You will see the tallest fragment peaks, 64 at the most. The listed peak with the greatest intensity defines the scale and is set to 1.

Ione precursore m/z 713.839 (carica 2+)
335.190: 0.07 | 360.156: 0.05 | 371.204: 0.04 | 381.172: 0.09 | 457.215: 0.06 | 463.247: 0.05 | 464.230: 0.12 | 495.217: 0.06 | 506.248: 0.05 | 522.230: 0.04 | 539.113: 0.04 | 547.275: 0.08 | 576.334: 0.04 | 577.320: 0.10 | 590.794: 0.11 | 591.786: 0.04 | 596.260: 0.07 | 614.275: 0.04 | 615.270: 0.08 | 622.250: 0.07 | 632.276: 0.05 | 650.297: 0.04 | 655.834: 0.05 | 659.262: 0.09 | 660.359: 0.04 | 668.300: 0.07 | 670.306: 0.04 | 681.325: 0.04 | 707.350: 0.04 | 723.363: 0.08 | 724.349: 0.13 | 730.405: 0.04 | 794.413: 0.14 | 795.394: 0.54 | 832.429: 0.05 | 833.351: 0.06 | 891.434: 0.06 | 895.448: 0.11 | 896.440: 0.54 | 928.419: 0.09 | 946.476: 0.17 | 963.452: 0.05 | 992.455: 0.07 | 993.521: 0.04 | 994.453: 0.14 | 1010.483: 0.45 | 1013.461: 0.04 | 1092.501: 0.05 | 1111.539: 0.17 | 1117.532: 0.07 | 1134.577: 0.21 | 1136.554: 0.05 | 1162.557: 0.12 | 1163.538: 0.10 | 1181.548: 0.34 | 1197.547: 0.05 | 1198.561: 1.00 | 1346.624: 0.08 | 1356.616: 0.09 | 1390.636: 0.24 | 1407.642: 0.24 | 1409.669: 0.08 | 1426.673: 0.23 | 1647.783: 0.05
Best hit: EVSTNTAM(ox)IQ(deam)TSK
ID confidence: firm
Mods: oxidation on M8 and deamidation on Q10; Calculated monoisotopic mass: 1425.6657 Da; Explained intensity: 54%; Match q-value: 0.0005; Species: Homo sapiens; Precursor neutral mass: 1425.663 Da; Order not fixed by the main ion series: E1-V2, T11-K13
Matched peaks: 335.190 y3 | 464.230 y4 | 577.320 y5 | 614.275 b6-H2O | 615.270 b6-NH3 | 632.276 b6 | 660.359 y6-CH4SO | 724.349 y6 | 795.394 y7 | 833.351 b8-NH3 | 896.440 y8 | 963.452 b9 | 992.455 y9-H2O | 1010.483 y9 | 1092.501 b10 | 1111.539 y10 | 1181.548 y11-NH3 | 1198.561 y11 | 1426.673 p

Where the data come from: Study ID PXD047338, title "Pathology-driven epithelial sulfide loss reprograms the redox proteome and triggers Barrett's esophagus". Species sampled: Homo sapiens. Recorded for this sample: material: esophageal biopsy. Proteolytic enzyme: trypsin. Note that the instrument was timsTOF Pro 2.